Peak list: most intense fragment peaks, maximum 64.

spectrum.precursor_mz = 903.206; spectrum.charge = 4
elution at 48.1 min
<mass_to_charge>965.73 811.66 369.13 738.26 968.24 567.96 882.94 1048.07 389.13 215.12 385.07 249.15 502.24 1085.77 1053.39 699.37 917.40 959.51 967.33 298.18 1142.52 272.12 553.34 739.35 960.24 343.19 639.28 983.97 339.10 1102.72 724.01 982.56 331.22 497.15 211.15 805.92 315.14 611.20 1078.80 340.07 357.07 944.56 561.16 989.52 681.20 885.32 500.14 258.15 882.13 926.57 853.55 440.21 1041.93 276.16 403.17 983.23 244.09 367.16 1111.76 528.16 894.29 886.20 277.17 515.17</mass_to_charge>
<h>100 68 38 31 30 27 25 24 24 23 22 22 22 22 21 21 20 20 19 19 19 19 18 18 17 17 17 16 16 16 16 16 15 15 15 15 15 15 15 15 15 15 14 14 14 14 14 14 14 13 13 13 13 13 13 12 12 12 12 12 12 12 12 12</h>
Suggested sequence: LTTSWGAPVGDNQNSM[Oxidation]TAGSRGPTLIQDVHLLEK (prob. 90%)
Modified residues: oxidation on M16
Formula: C154H249N45O53S
Protein: Vegetative catalase (katA, P26901)
Protein positions: 6-39
Observed mass: 3608.795 Da
What each peak is:
* 215.12 = b2
* 276.16 = y2
* 389.13 = y3
* 403.17 = b4
* 502.24 = y4
* 639.28 = y5
* 738.26 = y6
* 739.35 = y6 M+1
* 853.55 = y7 or y15^2
* 882.13 = y16^2
* 917.40 = y17^2
* 968.24 = y18^2
* 1142.52 = y21^2 or b23-H2O^2

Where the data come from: Sample source (organism): Bacillus subtilis subsp. subtilis NCIB 3610 = ATCC 6051 = DSM 10. Experimental condition: strain: NCIB 3610; material: pellicle biofilm cells; time: 28 h. Cleaved with trypsin. Tandem mass spectra were obtained by HCD. Fragment tolerance: 0.5 m/z.